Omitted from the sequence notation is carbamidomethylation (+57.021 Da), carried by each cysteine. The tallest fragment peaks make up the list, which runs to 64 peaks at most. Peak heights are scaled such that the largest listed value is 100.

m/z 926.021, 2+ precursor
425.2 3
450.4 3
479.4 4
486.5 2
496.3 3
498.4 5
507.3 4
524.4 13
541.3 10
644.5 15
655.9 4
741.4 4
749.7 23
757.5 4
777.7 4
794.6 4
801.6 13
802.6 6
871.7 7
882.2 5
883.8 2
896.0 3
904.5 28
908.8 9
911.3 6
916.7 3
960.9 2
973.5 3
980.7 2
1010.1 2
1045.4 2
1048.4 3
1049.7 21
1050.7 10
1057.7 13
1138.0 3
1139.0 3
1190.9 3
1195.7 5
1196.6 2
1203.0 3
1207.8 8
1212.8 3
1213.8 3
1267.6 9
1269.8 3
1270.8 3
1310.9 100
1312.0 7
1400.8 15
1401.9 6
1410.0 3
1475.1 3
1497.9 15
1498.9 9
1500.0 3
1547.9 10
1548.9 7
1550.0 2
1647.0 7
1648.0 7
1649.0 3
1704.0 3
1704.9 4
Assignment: [Carbamyl]-KGVNVPGVSVNLPGITEK
Match probability: 55%
Other contenders: K[Carbamyl]GVNVPGVSVNLPGITEK (25%)
The doubt is over which residue is modified.
Neutral mass: 1850.027 Da
Annotation, assuming the first: 1310.9 y13, 644.5 y6, 524.4 b5-NH3, 1057.7 y10, 541.3 b5, 1547.9 a16, 1207.8 b12, 871.7 y8, 1312.0 y13 isotope, 1195.7 y12-H2O, 777.7 b8-NH3, 794.6 b8, 757.5 y7, 1704.9 b17, 1190.9 b12-NH3, 425.2 b4-NH3, 1475.1 b15, 1410.0 y14, 980.7 b10, 1196.6 y12-H2O isotope

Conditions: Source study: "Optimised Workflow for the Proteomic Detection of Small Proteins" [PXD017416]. Species of origin: Bacillus subtilis subsp. subtilis str. 168. Experimental condition: strain: 168 trp+; material: cells; extract: Lys-C digest; method: LTQ Orbitrap Elite, CID. Ion dissociation was performed by CID. The fragment scans are low resolution (about ±0.5 m/z).